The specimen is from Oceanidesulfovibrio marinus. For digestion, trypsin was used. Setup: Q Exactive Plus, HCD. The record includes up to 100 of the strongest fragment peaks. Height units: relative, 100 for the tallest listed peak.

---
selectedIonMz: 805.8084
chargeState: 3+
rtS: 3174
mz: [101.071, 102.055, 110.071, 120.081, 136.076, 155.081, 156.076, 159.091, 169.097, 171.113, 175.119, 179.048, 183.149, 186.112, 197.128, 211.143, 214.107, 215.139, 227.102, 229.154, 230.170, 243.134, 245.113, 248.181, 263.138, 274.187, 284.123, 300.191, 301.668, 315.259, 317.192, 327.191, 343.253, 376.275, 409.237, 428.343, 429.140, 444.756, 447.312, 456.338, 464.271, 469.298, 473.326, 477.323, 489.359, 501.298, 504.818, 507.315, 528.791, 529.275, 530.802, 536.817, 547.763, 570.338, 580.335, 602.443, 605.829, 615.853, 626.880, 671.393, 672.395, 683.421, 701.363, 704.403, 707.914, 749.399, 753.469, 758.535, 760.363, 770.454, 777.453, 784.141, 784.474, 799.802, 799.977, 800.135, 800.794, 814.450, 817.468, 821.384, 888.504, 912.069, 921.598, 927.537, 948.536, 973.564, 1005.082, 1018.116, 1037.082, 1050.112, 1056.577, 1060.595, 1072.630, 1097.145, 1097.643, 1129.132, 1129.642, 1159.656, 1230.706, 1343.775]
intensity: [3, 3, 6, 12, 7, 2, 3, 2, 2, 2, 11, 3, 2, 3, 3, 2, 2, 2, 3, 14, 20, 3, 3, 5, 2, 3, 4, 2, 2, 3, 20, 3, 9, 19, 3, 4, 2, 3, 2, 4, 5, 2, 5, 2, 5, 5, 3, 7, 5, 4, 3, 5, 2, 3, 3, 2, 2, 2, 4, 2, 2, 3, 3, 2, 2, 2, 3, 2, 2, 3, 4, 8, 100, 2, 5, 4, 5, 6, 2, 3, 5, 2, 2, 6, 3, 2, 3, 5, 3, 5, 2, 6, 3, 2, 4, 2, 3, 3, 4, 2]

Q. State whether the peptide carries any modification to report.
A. The answer is yes: a TMT 6/10/11-plex tag on the N-terminus, oxidation on M3 and a TMT 6/10/11-plex tag on K14.

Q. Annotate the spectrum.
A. 175.119: y(1)+, 230.170: intact tag, 284.123: internal PDA, 315.259: a(1)+, 317.192: y(3)+, 343.253: b(1)+, 428.343: a(2)+, 456.338: b(2)+, 529.275: y(5)+, 530.802: y(8)++, 580.335: y(9)++, 615.853: y(10)++, 672.395: y(11)++, 707.914: y(12)++, 753.469: b(5)-CH4SO+, 784.474: p-CH4SO+++, 799.802: p-H2O+++, 799.977: y(14)++, 800.135: p-NH3+++, 817.468: b(5)+, 888.504: b(6)+, 973.564: y(7)+, 1005.082: y(18)-CH4SO++, 1037.082: y(18)++, 1050.112: b(16)++, 1060.595: y(8)+, 1072.630: b(8)+, 1159.656: y(9)+, 1230.706: y(10)+, 1343.775: y(11)+

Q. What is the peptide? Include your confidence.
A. [+229.1629]-LIM[+15.9949]VDALALAVSSK[+229.1629]PDAAR [confident]

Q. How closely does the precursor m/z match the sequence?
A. m/z calculated: 805.8064. Resulting error: +2.5 ppm.

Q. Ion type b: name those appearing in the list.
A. b1, b2, b5, b6, b8 and b16.

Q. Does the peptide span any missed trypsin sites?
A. None were missed.

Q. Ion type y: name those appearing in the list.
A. y1, y3, y5, y7, y8, y9, y10, y11, y12, y14 and y18.